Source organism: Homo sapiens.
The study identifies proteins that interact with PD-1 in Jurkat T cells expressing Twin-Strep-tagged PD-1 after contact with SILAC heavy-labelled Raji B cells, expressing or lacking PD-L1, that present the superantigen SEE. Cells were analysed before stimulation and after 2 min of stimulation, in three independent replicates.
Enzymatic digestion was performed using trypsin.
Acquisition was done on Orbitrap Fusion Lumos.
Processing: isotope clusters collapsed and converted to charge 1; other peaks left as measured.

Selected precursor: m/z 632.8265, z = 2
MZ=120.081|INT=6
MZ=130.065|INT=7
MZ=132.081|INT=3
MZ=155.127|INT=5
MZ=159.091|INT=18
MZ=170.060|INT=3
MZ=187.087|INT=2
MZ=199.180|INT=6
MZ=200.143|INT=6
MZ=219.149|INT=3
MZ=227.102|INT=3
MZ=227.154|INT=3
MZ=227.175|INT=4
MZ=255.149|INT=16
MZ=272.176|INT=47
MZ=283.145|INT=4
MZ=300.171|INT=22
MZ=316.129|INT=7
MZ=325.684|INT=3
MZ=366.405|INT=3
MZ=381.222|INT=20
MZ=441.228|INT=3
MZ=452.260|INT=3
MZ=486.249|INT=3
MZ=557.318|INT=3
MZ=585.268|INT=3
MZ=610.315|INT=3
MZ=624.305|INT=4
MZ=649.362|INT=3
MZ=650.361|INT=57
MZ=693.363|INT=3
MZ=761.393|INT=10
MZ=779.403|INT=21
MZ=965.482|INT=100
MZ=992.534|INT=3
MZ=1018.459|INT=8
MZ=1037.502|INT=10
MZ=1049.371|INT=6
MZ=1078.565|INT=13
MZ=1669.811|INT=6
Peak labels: y1 = 155.127; imm W = 159.091; internal EP = 227.102; a2 = 272.176; b2 = 300.171; internal WE = 316.129; y6(2+) = 325.684; y3 = 381.222; y4 = 452.260; b3 = 486.249; y6 = 650.361; y7-H2O = 761.393; y7 = 779.403; y8 = 965.482; y9 = 1078.565
Proposed peptides:
1. WLWEPTAPEK(+8), probability 0.99
Modified residues: a heavy SILAC label on K10
Explained intensity: 73%
Backbone bonds with an ion: 7 of 9
Source protein: Testis-expressed protein 264 (TEX264, Q9Y6I9)
Residues: 301-310
Protein's organism: Homo sapiens
Measured neutral mass: 1263.638 Da
Residues whose order the peaks leave open: P5-T6, P8-E9